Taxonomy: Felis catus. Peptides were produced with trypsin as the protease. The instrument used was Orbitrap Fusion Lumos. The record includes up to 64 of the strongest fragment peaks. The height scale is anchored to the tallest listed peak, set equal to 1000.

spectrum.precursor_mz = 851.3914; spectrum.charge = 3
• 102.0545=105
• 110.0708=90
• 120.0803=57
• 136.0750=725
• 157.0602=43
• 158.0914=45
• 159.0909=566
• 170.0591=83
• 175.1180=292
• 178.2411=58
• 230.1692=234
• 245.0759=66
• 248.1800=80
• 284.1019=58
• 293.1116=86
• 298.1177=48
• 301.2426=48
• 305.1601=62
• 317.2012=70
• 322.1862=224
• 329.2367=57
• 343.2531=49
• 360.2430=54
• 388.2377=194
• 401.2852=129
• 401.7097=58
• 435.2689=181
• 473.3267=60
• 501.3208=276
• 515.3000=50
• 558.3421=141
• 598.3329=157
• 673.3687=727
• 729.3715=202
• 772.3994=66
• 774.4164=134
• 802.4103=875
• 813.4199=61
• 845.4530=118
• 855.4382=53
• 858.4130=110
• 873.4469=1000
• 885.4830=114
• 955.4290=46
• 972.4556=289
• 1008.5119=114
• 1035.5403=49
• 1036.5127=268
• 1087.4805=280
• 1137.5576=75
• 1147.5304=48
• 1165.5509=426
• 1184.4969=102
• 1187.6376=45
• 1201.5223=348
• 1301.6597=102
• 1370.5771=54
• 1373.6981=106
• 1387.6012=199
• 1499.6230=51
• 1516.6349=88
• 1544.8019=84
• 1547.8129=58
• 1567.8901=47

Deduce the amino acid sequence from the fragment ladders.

The neutral mass of the precursor (m/z 851.3914, 3+) is 2551.152 Da.

y series from the C-terminal end, starting value H2O + H+ (19.018):
y1 175.1180: +156.1002 = R
y2 322.1862: +147.0682 = F
y3 435.2689: +113.0827 = L/I
y4 598.3329: +163.0640 = Y
y5 729.3715: +131.0386 = M
y6 858.4130: +129.0415 = E
y7 972.4556: +114.0426 = N
y8 1087.4805: +115.0249 = D
y9 1201.5223: +114.0418 = N
y10 1387.6012: +186.0789 = W
y11 1516.6349: +129.0337 = E
Going from the last y ion to the whole peptide (MH+): 1035.52 = unidentified residues

With a proton (1.007) as the starting point, the b ladder from the N-terminus reads:
b1 317.2012: +316.1939 = S with the terminal +229.16
b2 388.2377: +71.0365 = A
b3 501.3208: +113.0831 = L/I
b4 558.3421: +57.0213 = G
b5 673.3687: +115.0266 = D
b6 802.4103: +129.0416 = E
b7 873.4469: +71.0366 = A
b8 1036.5127: +163.0658 = Y
b9 1165.5509: +129.0382 = E

The match is the peptide (+229.16)-SALGDEAYEWNDNEMYLFR. Its calculated mass is 2551.153 Da. The masses do not tell L from I, so that choice is not read from the ladders.

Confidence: very high, 99%
Assigned peaks:
873.4469: b7
802.4103: b6
673.3687: b5
136.0750: immonium Y
159.0909: immonium W
1165.5509: b9
1201.5223: y9
175.1180: y1
972.4556: y7
1087.4805: y8
501.3208: b3
1036.5127: b8
230.1692: tag ion
322.1862: y2
729.3715: y5
1387.6012: y10
388.2377: b2
435.2689: y3
598.3329: y4
558.3421: b4
774.4164: a6
845.4530: a7
1008.5119: a8
858.4130: y6
102.0545: immonium E
1184.4969: y9-NH3
1516.6349: y11
293.1116: YE internal
1137.5576: a9
317.2012: b1
245.0759: DE internal
305.1601: y2-NH3
473.3267: a3
120.0803: immonium F
360.2430: a2
1370.5771: y10-NH3
855.4382: b7-H2O
1499.6230: y11-NH3
1147.5304: b9-H2O
955.4290: y7-NH3
158.0914: y1-NH3